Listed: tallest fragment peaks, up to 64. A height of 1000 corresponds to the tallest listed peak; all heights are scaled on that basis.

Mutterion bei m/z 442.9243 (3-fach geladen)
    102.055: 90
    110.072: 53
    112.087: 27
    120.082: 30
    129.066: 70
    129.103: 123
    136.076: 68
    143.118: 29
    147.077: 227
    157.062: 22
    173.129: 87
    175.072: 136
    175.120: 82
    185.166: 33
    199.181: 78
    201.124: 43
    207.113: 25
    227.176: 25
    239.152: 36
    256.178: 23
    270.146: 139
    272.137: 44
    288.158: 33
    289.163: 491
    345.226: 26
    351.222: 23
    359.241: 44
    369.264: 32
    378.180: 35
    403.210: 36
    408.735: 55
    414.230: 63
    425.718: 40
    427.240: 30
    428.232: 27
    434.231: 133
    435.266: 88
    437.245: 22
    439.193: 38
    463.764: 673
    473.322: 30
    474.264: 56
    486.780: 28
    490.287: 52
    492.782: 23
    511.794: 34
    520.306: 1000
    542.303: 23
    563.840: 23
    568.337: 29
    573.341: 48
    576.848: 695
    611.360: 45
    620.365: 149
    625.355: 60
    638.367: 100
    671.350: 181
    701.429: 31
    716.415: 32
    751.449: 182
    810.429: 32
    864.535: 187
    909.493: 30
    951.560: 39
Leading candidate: SSLIVRPGLDNR (prob. 99%)
Molecular formula: C56H99N19O18
Monoisotopic mass: 1325.7415 Da
Error: +7.2 ppm
Intensity explained: 68%
Taxon: Nitratidesulfovibrio vulgaris
Residues the ladder does not order: P7-D10
Matched peaks:
ion	m/z
imm(R-NH3)	112.087
a2	147.077
b2-H2O	157.062
SL-CO internal	173.129
b2	175.072
y1	175.120
LI-CO internal	199.181
SL internal	201.124
LI internal	227.176
VR internal	256.178
b3-H2O	270.146
y2-NH3	272.137
b3	288.158
y2	289.163
IVR internal	369.264
y7 2+	414.230
precursor-NH3 3+	437.245
y8 2+	463.764
y9-NH3 2+	511.794
y9 2+	520.306
y10-NH3 2+	568.337
y10 2+	576.848
y11-H2O 2+	611.360
y11 2+	620.365
y6	671.350
y7-NH3	810.429
y8-NH3	909.493

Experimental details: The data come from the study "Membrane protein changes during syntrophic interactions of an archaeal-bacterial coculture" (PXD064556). Organisms in this study: Nitratidesulfovibrio vulgaris str. Hildenborough and Methanococcus maripaludis S2. Sample details: material: whole cells; medium: CCMA medium, anaerobic, 37 °C; time: stationary phase. The digestion used trypsin. Run on Orbitrap Exploris 480, fragmented with HCD.